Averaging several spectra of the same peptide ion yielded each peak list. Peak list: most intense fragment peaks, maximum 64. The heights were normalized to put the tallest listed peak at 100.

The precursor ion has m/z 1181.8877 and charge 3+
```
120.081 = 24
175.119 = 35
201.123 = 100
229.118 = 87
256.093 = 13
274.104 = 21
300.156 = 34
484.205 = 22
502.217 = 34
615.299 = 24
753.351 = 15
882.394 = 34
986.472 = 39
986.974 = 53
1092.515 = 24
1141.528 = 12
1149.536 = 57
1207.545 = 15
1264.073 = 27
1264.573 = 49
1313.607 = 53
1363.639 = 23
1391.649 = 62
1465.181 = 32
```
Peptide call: DIASDLFGVVNDNPDIITNVYRDDEWFMNR
Confidence in the match: strong
Other possibilities: none
Elemental formula: C156H231N41O52S; Calculated mass: 3542.6412 Da; Share of listed intensity explained: 94%; From protein: Pyridoxal phosphate phosphatase YigL (yigL, P27848); Position in protein: 86-115; Taxon: Escherichia coli; Residues the ladder does not order: D1-I2, S4-D5, G8-V9, N11-D12, P14-D15, I16-D24, W26-N29
Matched peaks: 120.081 [immonium F], 175.119 [y1], 201.123 [a2], 229.118 [b2], 256.093 [internal ASD-18], 274.104 [internal ASD], 300.156 [b3], 484.205 [b5-18], 502.217 [b5], 615.299 [b6], 753.351 [y5], 882.394 [y6], 986.472 [y15^2+], 986.974 [y15^2+ isotope], 1092.515 [y17^2+], 1149.536 [y18^2+], 1264.073 [y20^2+], 1264.573 [y20^2+ isotope], 1313.607 [y21^2+], 1391.649 [y23^2+], 1465.181 [y24^2+]

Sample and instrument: The sample comes from Escherichia coli. Fragmentation type: HCD.